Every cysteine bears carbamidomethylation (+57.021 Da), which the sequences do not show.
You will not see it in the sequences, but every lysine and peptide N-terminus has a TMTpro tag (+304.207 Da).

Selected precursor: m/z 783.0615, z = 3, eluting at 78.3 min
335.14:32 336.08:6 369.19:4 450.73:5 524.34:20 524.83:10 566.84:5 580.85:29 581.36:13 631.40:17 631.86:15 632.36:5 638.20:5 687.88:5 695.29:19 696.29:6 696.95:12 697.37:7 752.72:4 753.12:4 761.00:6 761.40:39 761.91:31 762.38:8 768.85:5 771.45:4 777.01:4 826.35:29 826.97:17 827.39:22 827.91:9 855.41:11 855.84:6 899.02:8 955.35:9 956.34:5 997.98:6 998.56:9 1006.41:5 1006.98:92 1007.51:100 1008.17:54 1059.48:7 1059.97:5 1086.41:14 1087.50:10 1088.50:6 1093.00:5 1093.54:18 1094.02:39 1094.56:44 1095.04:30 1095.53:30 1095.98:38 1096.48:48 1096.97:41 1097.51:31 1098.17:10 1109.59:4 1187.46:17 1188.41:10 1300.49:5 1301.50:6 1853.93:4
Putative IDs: {"KYFLTMEMGSTDCR": "99%"}
Modifications: only the fixed ones
Precursor error: -1.7 ppm
Cleavage: one end was not made by the enzyme
Fragment annotation: y2 (335.14) | b1^2 (369.19) | b2^2 (450.73) | b3^2 (524.34) | b4^2 (580.85) | b5^2 (631.40) | y5 (638.20) | y6 (695.29) | y6+i (696.29) | b6^2 (696.95) | b7^2 (761.40) | y7 (826.35) | b8^2 (826.97) | b9^2 (855.41) | b10^2 (899.02) | y8 (955.35) | y8+i (956.34) | b12-18^2 (997.98) | b12^2 (1007.51) | y9 (1086.41) | y9+i (1087.50) | y10 (1187.46) | y10+i (1188.41) | y11 (1300.49)

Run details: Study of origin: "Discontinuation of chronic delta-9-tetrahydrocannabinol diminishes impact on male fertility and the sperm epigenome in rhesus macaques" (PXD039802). In terms of species, the sample is from Macaca mulatta. Experimental condition: run type: fraction series; material: seminal fluid; mixed conditions: pre-THC, moderate THC, heavy THC and post-discontinuation samples plus pooled reference. For digestion, trypsin was used. The mass spectrometer used for acquisition was Orbitrap Fusion. Expect fragment mass errors of up to 0.5 m/z.